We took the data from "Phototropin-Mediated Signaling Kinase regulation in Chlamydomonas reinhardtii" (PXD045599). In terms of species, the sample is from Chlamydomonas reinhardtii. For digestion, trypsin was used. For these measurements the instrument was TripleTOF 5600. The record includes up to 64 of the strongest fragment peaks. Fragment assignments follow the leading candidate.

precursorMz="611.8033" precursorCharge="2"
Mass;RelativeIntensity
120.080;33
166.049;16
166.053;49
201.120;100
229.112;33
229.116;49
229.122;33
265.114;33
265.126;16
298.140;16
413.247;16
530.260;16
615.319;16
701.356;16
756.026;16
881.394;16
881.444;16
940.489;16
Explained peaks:
166.053 y1 +M[Oxidation]
265.126 y2 +V
881.394 y8
229.116 b2 +DL
413.247 b4 +IA
201.120 a2
Assignment: DLIADSIETVM[Oxidation]
Reliability: very strong
Other contenders: -
PTMs: oxidation on M11
Precursor error: +10.0 ppm
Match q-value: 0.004
Protein match: dihydroxy-acid dehydratase (CHLRE_03g206600v5, A8IX80)
Position in protein: 143-153
Taxon: Chlamydomonas reinhardtii